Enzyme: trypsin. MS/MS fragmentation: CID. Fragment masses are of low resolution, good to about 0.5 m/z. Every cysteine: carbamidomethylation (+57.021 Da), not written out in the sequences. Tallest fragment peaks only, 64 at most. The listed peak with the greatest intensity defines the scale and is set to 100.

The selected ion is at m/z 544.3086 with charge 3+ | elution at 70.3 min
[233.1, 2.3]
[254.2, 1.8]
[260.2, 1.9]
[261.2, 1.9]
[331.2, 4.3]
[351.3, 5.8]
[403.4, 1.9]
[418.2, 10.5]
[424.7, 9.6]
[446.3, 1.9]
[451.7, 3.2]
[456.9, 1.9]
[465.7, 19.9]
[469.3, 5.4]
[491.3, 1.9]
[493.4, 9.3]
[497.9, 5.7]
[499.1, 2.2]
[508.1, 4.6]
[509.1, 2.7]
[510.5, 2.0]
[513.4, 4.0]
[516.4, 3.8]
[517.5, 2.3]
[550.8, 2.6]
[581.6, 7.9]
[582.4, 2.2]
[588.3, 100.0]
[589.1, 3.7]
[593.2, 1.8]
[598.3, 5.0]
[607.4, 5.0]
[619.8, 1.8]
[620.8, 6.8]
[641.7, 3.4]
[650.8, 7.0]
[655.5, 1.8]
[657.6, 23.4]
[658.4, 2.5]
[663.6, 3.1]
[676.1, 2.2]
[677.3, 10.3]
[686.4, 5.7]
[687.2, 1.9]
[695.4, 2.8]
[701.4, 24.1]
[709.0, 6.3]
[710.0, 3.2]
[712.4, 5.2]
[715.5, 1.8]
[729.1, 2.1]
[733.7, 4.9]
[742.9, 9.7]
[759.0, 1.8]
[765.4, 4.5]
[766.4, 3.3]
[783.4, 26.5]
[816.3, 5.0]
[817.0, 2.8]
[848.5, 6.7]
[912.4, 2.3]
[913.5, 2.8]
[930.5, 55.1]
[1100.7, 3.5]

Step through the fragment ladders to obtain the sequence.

The 3+ precursor at m/z 544.3086 corresponds to a neutral mass of 1629.904 Da.

Beginning at water plus a proton (19.018), read the y ions from the C-terminus:
y2 260.2: +241.2 = a gap (could be K/Q + L/I, in either order)
y3 331.2: +71.0 = A
y4 418.2: +87.0 = S
y6 588.3: +170.1 = a gap (could be A + V, or G + L/I, in either order)
y7 701.4: +113.1 = L/I
y8 848.5: +147.1 = F
Taking the last y ion from MH+ leaves 782.4 = an unread stretch

For the b series, read from the N-terminus and start from a proton (1.007):
b? 469.3: +468.3 = an unread stretch
b? 598.3: +129.0 = E
b? 712.4: +114.1 = a mass that would fit N, or G + G
b? 783.4: +71.0 = A
b? 930.5: +147.1 = F
b? 1100.7: +170.2 = a gap (could be A + V, or G + L/I, in either order)

Joining the ladders at b 1100.7 and y 588.3: 57.1 = G
Joining the ladders at b 1100.7 and y 418.2: 113.0 = L/I

Combined: <468.3>E<114.1>AFLGLSA<241.2>. These steps give only the mass of each gap. L is written for L/I.

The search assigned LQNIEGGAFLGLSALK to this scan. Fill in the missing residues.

LQNI accounts for the 468.3 gap (calc. 468.270).
GG accounts for the 114.1 gap (calc. 114.043).
LK accounts for the 241.2 gap (calc. 241.179).
Whole peptide: calculated 1629.909 Da, measured 1629.904.

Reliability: 99%
Peaks accounted for: 260.2 is y2, 331.2 is y3, 351.3 is y7++, 418.2 is y4, 424.7 is y8++, 465.7 is b9++, 469.3 is b4, 550.8 is b11++, 588.3 is y6, 598.3 is b5, 607.4 is b12++, 650.8 is b13++, 677.3 is b14-H2O++, 701.4 is y7, 712.4 is b7, 742.9 is b15++, 765.4 is b8-H2O, 783.4 is b8, 848.5 is y8, 912.4 is b9-H2O, 913.5 is b9-NH3, 930.5 is b9, 1100.7 is b11